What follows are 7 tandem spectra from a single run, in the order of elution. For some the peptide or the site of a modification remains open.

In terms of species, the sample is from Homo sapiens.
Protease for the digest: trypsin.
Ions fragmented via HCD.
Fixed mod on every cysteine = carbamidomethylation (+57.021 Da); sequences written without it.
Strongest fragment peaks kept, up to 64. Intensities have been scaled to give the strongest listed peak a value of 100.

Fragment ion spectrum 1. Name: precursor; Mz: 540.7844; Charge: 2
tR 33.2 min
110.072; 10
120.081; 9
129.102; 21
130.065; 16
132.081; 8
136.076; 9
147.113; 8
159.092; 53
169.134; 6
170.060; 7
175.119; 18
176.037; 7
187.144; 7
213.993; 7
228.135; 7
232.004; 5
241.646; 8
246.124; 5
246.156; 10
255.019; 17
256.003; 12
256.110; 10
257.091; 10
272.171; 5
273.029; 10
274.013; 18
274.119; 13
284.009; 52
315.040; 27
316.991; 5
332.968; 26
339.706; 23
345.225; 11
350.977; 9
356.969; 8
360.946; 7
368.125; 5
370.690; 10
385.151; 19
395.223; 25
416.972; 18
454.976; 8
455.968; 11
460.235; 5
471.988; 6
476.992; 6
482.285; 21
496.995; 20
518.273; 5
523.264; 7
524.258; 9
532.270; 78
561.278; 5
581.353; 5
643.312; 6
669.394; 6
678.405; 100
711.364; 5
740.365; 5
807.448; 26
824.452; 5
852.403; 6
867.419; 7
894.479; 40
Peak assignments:
175.119 y1 +R
246.156 y2 +A
345.225 y3 +V
482.285 y4 +H
241.646 y4^2+
581.353 y5 +V
678.405 y6 +P
339.706 y6^2+
807.448 y7 +Q[Deamidated]
894.479 y8 +S
274.119 b2 +WS
256.110 b2-H2O
385.151 b3-H2O
246.124 a2
532.270 prec-NH3^2+
110.072 imm. H
159.092 imm. W
Best match: WSQ[Deamidated]PVHVAR (prob. 99%)

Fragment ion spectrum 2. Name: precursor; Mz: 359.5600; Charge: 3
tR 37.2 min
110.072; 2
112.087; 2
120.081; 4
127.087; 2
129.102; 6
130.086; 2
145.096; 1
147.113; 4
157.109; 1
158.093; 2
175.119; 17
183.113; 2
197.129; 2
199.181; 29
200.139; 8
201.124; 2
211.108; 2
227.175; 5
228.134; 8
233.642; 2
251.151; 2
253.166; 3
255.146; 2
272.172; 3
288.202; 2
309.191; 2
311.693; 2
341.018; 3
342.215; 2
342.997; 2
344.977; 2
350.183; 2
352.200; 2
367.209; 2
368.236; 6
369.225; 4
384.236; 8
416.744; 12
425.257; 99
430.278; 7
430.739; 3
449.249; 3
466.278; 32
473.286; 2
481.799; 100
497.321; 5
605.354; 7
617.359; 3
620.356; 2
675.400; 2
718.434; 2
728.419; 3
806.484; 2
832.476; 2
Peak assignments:
175.119 y1 +R
272.172 y2 +P
369.225 y3 +P
466.278 y4 +P
233.642 y4^2+
311.693 y5^2+ +R
368.236 y6^2+ +I
425.257 y7^2+ +N
481.799 y8^2+ +L
227.175 b2 +LL
157.109 y1-H2O
158.093 y1-NH3
255.146 y2-NH3
352.200 y3-NH3
449.249 y4-NH3
605.354 y5-NH3
718.434 y6-NH3
832.476 y7-NH3
416.744 y7-NH3^2+
473.286 y8-NH3^2+
199.181 a2
200.139 LN-CO internal
228.134 LN internal
384.236 NIR internal
497.321 LNIR internal
112.087 imm. R-NH3
Best match: LLNIRPPPR isolated at M+1 (prob. 90%)

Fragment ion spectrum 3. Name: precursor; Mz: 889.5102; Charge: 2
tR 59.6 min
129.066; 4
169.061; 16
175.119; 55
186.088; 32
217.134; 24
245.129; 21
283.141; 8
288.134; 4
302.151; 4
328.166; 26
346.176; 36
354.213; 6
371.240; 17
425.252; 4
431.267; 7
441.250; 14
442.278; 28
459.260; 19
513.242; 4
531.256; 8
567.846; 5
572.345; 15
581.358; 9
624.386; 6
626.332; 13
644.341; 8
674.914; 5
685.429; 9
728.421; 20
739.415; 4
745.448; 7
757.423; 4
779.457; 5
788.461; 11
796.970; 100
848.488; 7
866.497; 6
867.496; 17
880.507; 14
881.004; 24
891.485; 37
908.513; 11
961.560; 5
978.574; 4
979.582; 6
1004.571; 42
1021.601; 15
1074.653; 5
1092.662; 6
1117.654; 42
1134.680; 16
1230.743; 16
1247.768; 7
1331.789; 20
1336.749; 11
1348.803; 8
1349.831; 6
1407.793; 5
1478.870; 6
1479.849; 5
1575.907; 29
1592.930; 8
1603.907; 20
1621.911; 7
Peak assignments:
175.119 y1 +R
371.240 y3 +PV
442.278 y4 +A
745.448 y6 +FR
908.513 y7 +Y
1021.601 y8 +L
1134.680 y9 +I
567.846 y9^2+
1247.768 y10 +I
624.386 y10^2+
1348.803 y11 +T
674.914 y11^2+
1592.930 y13 +PF
796.970 y13^2+
186.088 b2 +GQ
283.141 b3 +P
531.256 b5 +FT
644.341 b6 +I
757.423 b7 +I
1336.749 b11
1407.793 b12 +A
1603.907 b14 +PV
354.213 y3-NH3
425.252 y4-NH3
581.358 y5-NH3
728.421 y6-NH3
891.485 y7-NH3
1004.571 y8-NH3
1117.654 y9-NH3
1230.743 y10-NH3
1331.789 y11-NH3
1478.870 y12-NH3
1575.907 y13-NH3
788.461 y13-NH3^2+
169.061 b2-NH3
513.242 b5-H2O
626.332 b6-H2O
739.415 b7-H2O
880.507 prec-H2O^2+
881.004 prec-NH3^2+
217.134 PF-CO internal
245.129 PF internal
328.166 PFT-H2O internal
346.176 PFT internal
459.260 PFTI internal
572.345 PFTII internal
685.429 PFTIIL internal
Best match: GQPFTIILYFRAPVR (prob. 99%)

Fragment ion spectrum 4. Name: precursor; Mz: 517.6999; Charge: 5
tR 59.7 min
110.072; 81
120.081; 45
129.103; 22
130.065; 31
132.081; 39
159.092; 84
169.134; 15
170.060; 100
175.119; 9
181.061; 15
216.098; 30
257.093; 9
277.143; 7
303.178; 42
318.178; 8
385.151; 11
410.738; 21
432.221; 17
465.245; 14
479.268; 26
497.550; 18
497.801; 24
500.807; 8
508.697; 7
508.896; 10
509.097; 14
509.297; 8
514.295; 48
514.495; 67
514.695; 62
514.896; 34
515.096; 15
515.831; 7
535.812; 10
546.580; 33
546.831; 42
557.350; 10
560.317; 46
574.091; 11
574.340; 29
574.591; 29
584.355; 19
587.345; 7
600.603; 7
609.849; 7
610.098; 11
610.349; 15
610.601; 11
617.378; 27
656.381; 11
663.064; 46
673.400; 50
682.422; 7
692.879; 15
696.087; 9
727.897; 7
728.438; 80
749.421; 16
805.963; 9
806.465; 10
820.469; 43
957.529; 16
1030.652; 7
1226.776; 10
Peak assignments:
175.119 y1 +R
303.178 y2 +Q
432.221 y3 +E
560.317 y4 +K
673.400 y5 +L
820.469 y6 +F
410.738 y6^2+
957.529 y7 +H
479.268 y7^2+
535.812 y8^2+ +L
656.381 y11^2+ +GAL
584.355 y15^3+
617.378 y16^3+ +V
663.064 y17^3+ +H
696.087 y18^3+ +V
728.438 y19^3+ +P
385.151 b3-NH3
692.879 b13-NH3^2+
749.421 b14-NH3^2+
805.963 b15-NH3^2+
514.295 prec-NH3^5+
216.098 SQ internal
110.072 imm. H
120.081 imm. F
159.092 imm. W
514.495 prec-NH3^5+ 13C
514.695 prec-NH3^5+ 13C2
514.896 prec-NH3^5+ 13C3
806.465 b15-NH3^2+ 13C
Best match: WSQPVHVARVLGALLHFLKEQR (prob. 99%)

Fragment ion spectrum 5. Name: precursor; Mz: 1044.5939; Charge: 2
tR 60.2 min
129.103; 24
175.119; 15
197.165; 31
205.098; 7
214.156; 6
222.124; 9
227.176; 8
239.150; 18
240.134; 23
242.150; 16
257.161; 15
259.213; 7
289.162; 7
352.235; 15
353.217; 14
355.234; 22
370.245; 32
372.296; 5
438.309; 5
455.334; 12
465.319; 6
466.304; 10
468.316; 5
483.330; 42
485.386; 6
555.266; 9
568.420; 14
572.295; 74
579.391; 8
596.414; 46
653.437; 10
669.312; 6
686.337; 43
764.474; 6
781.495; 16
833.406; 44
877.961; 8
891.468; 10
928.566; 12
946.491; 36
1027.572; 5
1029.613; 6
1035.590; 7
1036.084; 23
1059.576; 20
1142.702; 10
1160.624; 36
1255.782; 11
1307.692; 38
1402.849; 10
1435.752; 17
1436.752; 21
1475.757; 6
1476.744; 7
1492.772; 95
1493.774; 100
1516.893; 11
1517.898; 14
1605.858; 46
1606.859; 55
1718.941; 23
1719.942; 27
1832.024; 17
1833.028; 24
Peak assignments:
175.119 y1 +R
289.162 y2 +N
572.295 y4 +PW
686.337 y5 +N
833.406 y6 +F
946.491 y7 +L
1059.576 y8 +L
1160.624 y9 +T
1307.692 y10 +F
1435.752 y11 +Q
1492.772 y12 +G
1605.858 y13 +L
1718.941 y14 +L
1832.024 y15 +L
257.161 b2 +KQ
370.245 b3 +L
483.330 b4 +L
596.414 b5 +L
653.437 b6 +G
781.495 b7 +Q
928.566 b8 +F
1029.613 b9 +T
1142.702 b10 +L
1255.782 b11 +L
1402.849 b12 +F
1516.893 b13 +N
555.266 y4-NH3
669.312 y5-NH3
1475.757 y12-NH3
239.150 b2-H2O
240.134 b2-NH3
352.235 b3-H2O
353.217 b3-NH3
465.319 b4-H2O
466.304 b4-NH3
579.391 b5-NH3
764.474 b7-NH3
455.334 a4
568.420 a5
1035.590 prec-H2O^2+
1036.084 prec-NH3^2+
214.156 QL-CO internal
227.176 LL internal
242.150 QL internal
355.234 QLL internal
468.316 QLLL internal
1436.752 y11 13C
1493.774 y12 13C
1517.898 b13 13C
1606.859 y13 13C
1719.942 y14 13C
1833.028 y15 13C
Best match: KQLLLGQFTLLFNPWNR (prob. 99%)

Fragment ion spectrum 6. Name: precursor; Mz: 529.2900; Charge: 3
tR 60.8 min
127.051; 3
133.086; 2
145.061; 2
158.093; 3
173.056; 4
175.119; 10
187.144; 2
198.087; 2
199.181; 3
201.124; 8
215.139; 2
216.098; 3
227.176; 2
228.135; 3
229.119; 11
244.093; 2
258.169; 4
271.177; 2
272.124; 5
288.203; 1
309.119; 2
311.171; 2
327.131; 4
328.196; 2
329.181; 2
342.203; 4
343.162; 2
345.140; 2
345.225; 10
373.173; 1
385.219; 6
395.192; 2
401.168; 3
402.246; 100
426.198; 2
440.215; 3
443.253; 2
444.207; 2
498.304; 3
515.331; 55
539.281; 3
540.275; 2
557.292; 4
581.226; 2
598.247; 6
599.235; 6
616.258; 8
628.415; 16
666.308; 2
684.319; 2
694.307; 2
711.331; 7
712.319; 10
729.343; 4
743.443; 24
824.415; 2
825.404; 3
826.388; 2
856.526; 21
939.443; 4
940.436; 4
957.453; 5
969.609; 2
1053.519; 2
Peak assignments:
175.119 y1 +R
288.203 y2 +L
345.225 y3 +G
402.246 y4 +G
515.331 y5 +L
258.169 y5^2+
628.415 y6 +I
743.443 y7 +D
856.526 y8 +L
969.609 y9 +I
173.056 b2 +GD
272.124 b3 +V
401.168 b4 +E
616.258 b6 +NT
729.343 b7 +I
957.453 b9 +LD
158.093 y1-NH3
271.177 y2-NH3
328.196 y3-NH3
385.219 y4-NH3
498.304 y5-NH3
598.247 b6-H2O
599.235 b6-NH3
711.331 b7-H2O
712.319 b7-NH3
824.415 b8-H2O
825.404 b8-NH3
939.443 b9-H2O
940.436 b9-NH3
1053.519 b10-NH3
145.061 a2
373.173 a4
187.144 TI-CO internal
198.087 NT-H2O internal
199.181 IL-CO internal
201.124 VE-CO internal
215.139 TI internal
216.098 NT internal
227.176 IL internal
228.135 LGG internal
229.119 VE internal
244.093 EN internal
311.171 NTI-H2O internal
327.131 ENT-H2O internal
329.181 NTI internal
342.203 ILD internal
343.162 VEN internal
345.140 ENT internal
443.253 TILD internal
444.207 VENT internal
Best match: GDVENTILDILGGLR isolated at M+1 (prob. 90%)

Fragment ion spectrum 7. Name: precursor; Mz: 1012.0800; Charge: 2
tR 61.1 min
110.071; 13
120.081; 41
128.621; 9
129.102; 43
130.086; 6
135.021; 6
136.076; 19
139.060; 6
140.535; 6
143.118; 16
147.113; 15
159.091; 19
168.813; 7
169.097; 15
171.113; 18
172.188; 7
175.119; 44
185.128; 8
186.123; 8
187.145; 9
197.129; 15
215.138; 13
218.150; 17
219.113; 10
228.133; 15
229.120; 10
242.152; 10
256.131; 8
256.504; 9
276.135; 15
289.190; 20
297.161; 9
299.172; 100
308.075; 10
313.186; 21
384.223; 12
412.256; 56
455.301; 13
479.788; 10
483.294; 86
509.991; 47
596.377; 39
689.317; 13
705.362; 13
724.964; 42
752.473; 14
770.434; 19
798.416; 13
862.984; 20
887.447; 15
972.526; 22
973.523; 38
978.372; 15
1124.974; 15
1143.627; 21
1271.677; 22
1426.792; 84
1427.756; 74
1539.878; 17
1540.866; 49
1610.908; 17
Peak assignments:
147.113 y1 +K
218.150 y2 +A
289.190 y3 +A
973.523 y9
1143.627 y11 +AV
1271.677 y12 +Q
1427.756 y14 +GV
1540.866 y15 +I
862.984 y17^2+ +LA
171.113 b2 +AV
299.172 b3 +Q
412.256 b4 +L
483.294 b5 +A
596.377 b6 +I
752.473 b8 +GV
129.102 y1-H2O
130.086 y1-NH3
143.118 a2
455.301 a5
185.128 LA internal
228.133 VQ internal
242.152 QL internal
313.186 QLA internal
110.071 imm. H
136.076 imm. Y
Best match: AVQLAIGVQAVHYN[Deamidated]GVLAAK (prob. 65%); alternatively AVQLAIGVQAVHYNGVLAAK isolated at M+1 (prob. 25%)
The 1 Da shift has two readings: isotope or deamidation.